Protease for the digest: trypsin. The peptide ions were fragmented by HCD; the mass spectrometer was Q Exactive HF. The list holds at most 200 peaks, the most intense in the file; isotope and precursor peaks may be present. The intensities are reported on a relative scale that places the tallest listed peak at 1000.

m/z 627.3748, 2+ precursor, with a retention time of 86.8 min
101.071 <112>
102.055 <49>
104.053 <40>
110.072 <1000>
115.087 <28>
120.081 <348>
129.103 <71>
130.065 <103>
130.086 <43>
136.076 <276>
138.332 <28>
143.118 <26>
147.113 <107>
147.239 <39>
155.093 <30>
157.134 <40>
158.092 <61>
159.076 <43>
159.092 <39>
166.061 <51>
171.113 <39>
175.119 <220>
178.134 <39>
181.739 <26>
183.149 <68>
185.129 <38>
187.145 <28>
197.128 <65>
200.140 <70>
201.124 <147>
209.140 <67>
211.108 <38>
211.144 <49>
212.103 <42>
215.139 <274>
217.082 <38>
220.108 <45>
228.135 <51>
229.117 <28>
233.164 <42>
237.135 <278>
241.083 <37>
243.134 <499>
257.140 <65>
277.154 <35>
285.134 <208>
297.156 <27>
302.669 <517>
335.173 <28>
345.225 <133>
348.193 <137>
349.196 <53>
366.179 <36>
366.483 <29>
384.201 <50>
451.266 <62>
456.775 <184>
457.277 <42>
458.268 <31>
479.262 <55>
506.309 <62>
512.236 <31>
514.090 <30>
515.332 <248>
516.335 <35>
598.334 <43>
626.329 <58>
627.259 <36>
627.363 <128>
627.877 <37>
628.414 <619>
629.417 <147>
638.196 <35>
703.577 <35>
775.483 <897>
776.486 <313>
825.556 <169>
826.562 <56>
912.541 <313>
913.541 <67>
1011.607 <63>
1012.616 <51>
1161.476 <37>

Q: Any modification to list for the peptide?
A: No reportable modification.

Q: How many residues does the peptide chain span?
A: Residues: 11.

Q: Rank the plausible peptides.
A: {"LEVHFLGIGIR": 0.98}

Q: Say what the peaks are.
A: imm. E (102.055); imm. H (110.072); imm. F (120.081); internal-LG-28 (143.118); y1-17 (158.092); internal-LG (171.113); y1 (175.119); internal-EV-28 (201.124); internal-VH-28 (209.140); internal-EV-18 (211.108); a2 (215.139); internal-GIG (228.135); internal-EV (229.117); internal-VH (237.135); b2 (243.134); internal-HF-28 (257.140); internal-HF (285.134); y3 (345.225); internal-EVH (366.179); internal-VHF (384.201); a4 (451.266); y8^2+ (456.775); y8^2+ isotope (457.277); b4 (479.262); y9^2+ (506.309); y5 (515.332); y5 isotope (516.335); y7 (775.483); y7 isotope (776.486); y8 (912.541); y8 isotope (913.541); y9 (1011.607); y9 isotope (1012.616)

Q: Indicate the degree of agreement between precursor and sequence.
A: The expected m/z is 627.3719, making the error +4.7 ppm.